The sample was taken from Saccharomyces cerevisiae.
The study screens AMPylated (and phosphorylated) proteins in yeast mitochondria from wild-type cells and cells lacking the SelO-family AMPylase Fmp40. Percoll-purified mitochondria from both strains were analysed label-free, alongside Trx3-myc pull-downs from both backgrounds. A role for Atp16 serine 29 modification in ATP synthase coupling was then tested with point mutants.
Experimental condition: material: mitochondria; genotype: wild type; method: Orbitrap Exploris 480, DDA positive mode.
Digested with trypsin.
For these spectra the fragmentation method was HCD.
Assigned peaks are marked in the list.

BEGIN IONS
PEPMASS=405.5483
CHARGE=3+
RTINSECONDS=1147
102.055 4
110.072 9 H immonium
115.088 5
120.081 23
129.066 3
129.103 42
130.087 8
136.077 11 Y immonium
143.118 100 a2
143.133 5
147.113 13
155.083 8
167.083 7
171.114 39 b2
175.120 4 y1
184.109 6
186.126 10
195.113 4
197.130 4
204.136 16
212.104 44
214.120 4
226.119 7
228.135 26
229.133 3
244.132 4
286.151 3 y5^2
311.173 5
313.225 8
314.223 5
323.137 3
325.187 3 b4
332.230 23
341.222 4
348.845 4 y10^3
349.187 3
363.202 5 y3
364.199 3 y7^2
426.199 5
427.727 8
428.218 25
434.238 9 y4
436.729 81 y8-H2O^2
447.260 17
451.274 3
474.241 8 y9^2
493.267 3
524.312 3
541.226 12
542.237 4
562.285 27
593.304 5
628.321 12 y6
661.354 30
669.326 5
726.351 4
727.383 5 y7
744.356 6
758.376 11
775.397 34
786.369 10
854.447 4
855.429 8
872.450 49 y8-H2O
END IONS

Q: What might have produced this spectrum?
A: GLPGYVGHATSR
Reliability: almost certain
Likely co-fragmented peptide: VAGLPNVDDKGK, charge 3, m/z 404.89; its peaks: y1 147.11, y2 204.14, b3 228.14, y3 332.23, b4 341.22, y4 447.26, y5 562.29, y6 661.35, y7 775.40